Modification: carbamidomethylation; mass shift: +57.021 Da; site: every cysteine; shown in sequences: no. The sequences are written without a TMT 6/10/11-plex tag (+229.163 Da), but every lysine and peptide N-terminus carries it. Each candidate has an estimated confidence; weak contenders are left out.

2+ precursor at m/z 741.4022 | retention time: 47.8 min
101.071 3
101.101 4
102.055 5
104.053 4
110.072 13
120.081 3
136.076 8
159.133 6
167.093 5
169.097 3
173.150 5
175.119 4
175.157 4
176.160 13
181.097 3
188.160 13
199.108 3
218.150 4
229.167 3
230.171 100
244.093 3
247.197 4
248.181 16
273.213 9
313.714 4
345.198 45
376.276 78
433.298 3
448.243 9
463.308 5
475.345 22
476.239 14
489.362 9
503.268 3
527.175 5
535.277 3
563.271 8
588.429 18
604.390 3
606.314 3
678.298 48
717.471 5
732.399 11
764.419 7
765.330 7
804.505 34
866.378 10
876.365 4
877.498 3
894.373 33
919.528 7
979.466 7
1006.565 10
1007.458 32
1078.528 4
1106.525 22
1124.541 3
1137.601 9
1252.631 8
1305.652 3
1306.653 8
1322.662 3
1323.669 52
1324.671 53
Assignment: DMSDSELVK
Estimated probability: 0.99
PTMs: only the fixed ones
Formula: C57[13C]8H110N12[15N]2O22S
Theoretical neutral mass: 1480.7849 Da
Matched intensity: 64%
Backbone bonds with an ion: 8 of 8
Protein match: Neurofilament medium chain a (nefma, I3J829)
Residues: 202-210
Organism: Oreochromis niloticus
Order not shown by the fragments: none
Identified fragments:
101.071 3 n/a
101.101 4 n/a
102.055 5 immonium E
104.053 4 immonium M
110.072 13 n/a
120.081 3 n/a
136.076 8 n/a
159.133 6 n/a
167.093 5 n/a
169.097 3 n/a
173.150 5 n/a
175.119 4 n/a
175.157 4 n/a
176.160 13 n/a
181.097 3 n/a
188.160 13 n/a
199.108 3 n/a
218.150 4 n/a
229.167 3 n/a
230.171 100 tag ion
244.093 3 n/a
247.197 4 n/a
248.181 16 n/a
273.213 9 n/a
313.714 4 n/a
345.198 45 b1
376.276 78 y1
433.298 3 n/a
448.243 9 a2
463.308 5 n/a
475.345 22 y2
476.239 14 b2
489.362 9 n/a
503.268 3 n/a
527.175 5 n/a
535.277 3 a3
563.271 8 b3
588.429 18 y3
604.390 3 n/a
606.314 3 n/a
678.298 48 b4
717.471 5 y4
732.399 11 precursor-H2O 2+
764.419 7 n/a
765.330 7 b5
804.505 34 y5
866.378 10 a6
876.365 4 b6-H2O
877.498 3 n/a
894.373 33 b6
919.528 7 y6
979.466 7 a7
1006.565 10 y7
1007.458 32 b7
1078.528 4 a8
1106.525 22 b8
1124.541 3 n/a
1137.601 9 y8
1252.631 8 n/a
1305.652 3 n/a
1306.653 8 n/a
1322.662 3 n/a
1323.669 52 n/a
1324.671 53 n/a

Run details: This one is from Oreochromis niloticus niloticus. The sample: fraction: 5. Enzyme: trypsin. Acquisition details: instrument Q Exactive, fragmentation HCD.